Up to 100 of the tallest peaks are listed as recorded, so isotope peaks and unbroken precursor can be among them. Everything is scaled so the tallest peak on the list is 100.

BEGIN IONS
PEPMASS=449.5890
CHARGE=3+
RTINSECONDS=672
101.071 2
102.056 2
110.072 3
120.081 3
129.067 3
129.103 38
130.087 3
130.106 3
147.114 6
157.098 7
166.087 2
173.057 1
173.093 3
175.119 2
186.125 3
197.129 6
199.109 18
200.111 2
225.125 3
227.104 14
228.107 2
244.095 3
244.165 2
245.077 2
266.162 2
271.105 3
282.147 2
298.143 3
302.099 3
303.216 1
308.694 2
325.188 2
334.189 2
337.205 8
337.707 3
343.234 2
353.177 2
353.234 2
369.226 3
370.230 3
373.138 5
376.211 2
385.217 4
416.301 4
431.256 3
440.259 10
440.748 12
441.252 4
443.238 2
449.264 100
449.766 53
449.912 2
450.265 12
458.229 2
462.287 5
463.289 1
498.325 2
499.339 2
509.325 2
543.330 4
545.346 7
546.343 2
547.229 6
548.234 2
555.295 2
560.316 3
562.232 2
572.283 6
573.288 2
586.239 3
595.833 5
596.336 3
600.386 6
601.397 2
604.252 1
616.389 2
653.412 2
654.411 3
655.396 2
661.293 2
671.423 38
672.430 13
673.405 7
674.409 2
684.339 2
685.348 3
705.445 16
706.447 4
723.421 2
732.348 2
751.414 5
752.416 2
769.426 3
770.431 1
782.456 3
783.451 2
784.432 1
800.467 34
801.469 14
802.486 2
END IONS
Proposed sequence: GVAGDEIPVHKPK
Assignment confidence: 95%
Modified residues: none | Chemical formula: C60H99N17O18 | Theoretical neutral mass: 1345.7354 Da | Share of listed intensity explained: 19% | Cleavages seen: 6 of 12 | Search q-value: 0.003
Fragment annotation: 129.103 (a(2)), 705.445 (y(6)), 157.098 (b(2)), 147.114 (y(1)), 595.833 (y(11)++), 373.138 (int. AGDE), 462.287 (int. PVHK), 706.447 (y(6) isotope), 560.316 (y(10)++), 596.336 (y(11)++ isotope), 302.099 (int. GDE), 130.087 (y(1)-NH3), 244.095 (int. AGD), 110.072 (imm(H)), 130.106 (a(2) isotope), 244.165 (y(2)), 102.056 (imm(E)), 334.189 (int. PVH), 509.325 (y(4)), 463.289 (int. PVHK isotope)

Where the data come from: The sample analysed here came from Desulfofundulus sp. TPOSR. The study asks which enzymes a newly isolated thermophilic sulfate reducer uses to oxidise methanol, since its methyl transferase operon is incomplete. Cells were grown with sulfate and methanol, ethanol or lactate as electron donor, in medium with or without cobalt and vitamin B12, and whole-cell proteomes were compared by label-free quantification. Sample details: strain: TPOSR (DSM 110707); genome: GCF_011393055.1; material: cells; time: mid-exponential phase. The protease used was trypsin. The spectra come from Orbitrap Exploris 480, and fragmentation was by HCD.